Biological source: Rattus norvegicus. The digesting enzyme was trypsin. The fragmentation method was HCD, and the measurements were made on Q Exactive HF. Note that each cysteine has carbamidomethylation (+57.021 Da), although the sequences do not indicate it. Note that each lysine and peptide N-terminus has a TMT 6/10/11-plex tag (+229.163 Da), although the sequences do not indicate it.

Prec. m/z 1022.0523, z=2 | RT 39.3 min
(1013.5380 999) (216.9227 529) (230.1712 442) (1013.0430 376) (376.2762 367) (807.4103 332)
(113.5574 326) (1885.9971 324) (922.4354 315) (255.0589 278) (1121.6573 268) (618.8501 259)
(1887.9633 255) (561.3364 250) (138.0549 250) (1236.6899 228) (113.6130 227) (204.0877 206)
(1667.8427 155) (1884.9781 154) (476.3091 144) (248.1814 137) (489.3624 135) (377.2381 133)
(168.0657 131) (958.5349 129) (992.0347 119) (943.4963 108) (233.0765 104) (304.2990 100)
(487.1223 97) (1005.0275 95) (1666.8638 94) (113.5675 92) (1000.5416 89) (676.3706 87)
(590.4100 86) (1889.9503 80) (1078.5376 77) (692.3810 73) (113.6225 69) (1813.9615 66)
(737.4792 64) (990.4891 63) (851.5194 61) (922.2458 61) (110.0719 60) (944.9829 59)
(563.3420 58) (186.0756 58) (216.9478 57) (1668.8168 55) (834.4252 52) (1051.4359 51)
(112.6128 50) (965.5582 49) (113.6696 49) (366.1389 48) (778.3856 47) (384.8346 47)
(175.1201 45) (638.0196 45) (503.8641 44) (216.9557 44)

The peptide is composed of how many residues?
13 residues.

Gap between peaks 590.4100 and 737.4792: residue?
The separation is 147.0692, consistent with phenylalanine (F) at residue mass 147.0684.

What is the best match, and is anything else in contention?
{"FVSEDDRNNFTLK": "very strong"}

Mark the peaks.
230.1712 intact tag, 376.2762 y1, 377.2381 b1, 476.3091 b2, 489.3624 y2, 561.3364 y7^2, 563.3420 b3, 590.4100 y3, 618.8501 y8^2, 676.3706 y9^2, 692.3810 b4, 737.4792 y4, 807.4103 b5, 834.4252 b12^2, 851.5194 y5, 922.4354 b6, 965.5582 y6, 1013.0430 prec-18^2, 1013.5380 prec-17^2, 1078.5376 b7, 1121.6573 y7, 1236.6899 y8, 1666.8638 y12, 1667.8427 b12

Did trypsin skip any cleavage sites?
It contains 1, located after R7.

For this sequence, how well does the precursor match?
The error is +3.0 ppm, given a calculated m/z of 1022.0492.